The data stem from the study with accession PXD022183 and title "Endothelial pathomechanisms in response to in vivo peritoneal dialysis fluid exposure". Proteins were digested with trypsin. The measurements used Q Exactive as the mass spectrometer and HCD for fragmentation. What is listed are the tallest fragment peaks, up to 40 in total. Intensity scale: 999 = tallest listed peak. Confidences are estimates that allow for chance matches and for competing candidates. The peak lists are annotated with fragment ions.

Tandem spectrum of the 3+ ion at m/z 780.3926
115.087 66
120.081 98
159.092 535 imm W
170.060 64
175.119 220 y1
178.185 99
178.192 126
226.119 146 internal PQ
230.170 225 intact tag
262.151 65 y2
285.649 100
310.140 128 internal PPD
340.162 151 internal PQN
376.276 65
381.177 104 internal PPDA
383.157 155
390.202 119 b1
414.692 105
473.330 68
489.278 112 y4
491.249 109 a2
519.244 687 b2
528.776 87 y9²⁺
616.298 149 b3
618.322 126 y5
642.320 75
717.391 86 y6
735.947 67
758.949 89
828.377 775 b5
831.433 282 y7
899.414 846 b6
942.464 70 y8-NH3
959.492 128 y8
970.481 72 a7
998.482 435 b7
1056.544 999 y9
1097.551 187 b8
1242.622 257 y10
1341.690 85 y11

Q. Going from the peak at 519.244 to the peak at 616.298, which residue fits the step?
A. With a residue mass of 97.053, proline (P) matches the gap of 97.054.

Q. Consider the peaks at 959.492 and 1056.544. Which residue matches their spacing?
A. gap=97.052; residue=proline (P); residue mass=97.053

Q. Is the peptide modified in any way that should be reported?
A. Yep: a TMT 6/10/11-plex tag on the N-terminus and carbamidomethylation on C1.

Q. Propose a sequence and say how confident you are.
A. [+229.1629]-C[+57.0215]EPPDAVVWPQNVEQVSR [99%]

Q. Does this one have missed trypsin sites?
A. The peptide contains none.

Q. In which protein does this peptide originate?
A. Probable D-lactate dehydrogenase, mitochondrial (LDHD, Q86WU2), residues 63 to 80.

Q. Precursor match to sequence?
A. The mass error is -0.8 ppm, as the calculated m/z is 780.3932.